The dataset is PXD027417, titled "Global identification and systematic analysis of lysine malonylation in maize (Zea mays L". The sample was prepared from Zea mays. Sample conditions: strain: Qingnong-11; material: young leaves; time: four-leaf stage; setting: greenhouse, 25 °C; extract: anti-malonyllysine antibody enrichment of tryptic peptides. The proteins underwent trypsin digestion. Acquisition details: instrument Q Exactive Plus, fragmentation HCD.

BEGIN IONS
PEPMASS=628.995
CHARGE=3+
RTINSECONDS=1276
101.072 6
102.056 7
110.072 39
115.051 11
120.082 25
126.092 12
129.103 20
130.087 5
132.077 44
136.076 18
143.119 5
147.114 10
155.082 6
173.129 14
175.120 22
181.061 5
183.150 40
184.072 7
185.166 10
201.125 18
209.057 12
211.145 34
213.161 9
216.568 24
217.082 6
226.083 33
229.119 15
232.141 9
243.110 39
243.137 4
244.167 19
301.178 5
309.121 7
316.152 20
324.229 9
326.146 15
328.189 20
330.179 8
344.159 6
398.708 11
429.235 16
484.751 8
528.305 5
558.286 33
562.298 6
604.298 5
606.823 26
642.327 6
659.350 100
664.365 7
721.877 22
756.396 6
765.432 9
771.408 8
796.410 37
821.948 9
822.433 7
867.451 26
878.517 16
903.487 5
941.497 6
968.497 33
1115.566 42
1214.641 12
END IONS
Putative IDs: {"NQTVDLVFTAHPTQSAR": "99%"}
PTMs: none; Cleavages seen: 12 of 16; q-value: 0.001; Precursor neutral mass: 1883.963 Da
Peak identities: 101.072 is Imm-Q | 110.072 is Imm-H | 120.082 is Imm-F | 173.129 is internal-TV-28 | 175.120 is y1 | 185.166 is internal-LV-28 | 201.125 is internal-TV | 213.161 is internal-LV | 226.083 is b2-17 | 229.119 is internal-DL | 243.110 is b2 | 316.152 is internal-TVD | 326.146 is b3-18 | 328.189 is internal-VDL | 330.179 is y6(2+) | 344.159 is b3 | 398.708 is y7(2+) | 429.235 is internal-TVDL | 484.751 is y9(2+) | 558.286 is y10(2+) | 562.298 is y5 | 642.327 is y6-17 | 659.350 is y6 | 664.365 is y12(2+) | 721.877 is y13(2+) | 771.408 is y14(2+) | 796.410 is y7 | 867.451 is y8 | 968.497 is y9 | 1115.566 is y10 | 1214.641 is y11